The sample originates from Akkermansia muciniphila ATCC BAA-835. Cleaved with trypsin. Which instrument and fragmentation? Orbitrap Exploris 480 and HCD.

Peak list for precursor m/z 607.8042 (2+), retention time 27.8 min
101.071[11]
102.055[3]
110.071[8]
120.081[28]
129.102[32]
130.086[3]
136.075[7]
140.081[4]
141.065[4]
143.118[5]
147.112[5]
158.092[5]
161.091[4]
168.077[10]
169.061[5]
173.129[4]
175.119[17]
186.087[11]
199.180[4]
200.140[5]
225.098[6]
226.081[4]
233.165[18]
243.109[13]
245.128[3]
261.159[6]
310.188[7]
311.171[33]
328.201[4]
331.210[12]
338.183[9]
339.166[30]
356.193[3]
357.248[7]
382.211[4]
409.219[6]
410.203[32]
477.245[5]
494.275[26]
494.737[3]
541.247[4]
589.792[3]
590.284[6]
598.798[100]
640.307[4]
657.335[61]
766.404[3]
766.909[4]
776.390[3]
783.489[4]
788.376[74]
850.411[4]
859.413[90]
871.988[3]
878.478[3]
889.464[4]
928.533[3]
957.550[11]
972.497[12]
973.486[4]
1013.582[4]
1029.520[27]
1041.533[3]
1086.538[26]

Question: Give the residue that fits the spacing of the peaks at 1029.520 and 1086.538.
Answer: A gap of 57.018 fits glycine (G), residue mass 57.021.

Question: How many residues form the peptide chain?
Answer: 11 residues in total.

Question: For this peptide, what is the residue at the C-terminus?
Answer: Arginine (R).

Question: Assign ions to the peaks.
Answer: a1 101.071, immonium Y 136.075, a2 158.092, b2-H2O 168.077, b2-NH3 169.061, y1 175.119, b2 186.087, b3-H2O 225.098, b3-NH3 226.081, b3 243.109, y3 331.210, b4-H2O 338.183, b4-NH3 339.166, b4 356.193, b5-H2O 409.219, b5-NH3 410.203, y4-NH3 477.245, y4 494.275, b6-NH3 541.247, precursor-H2O++ 598.798, y5-NH3 640.307, y5 657.335, y6 788.376, y7 859.413, y8 972.497, y9 1029.520, y10 1086.538

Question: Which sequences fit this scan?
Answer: QGGLAMYYGVR - 99%

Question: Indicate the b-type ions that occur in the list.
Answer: b2, b3 and b4.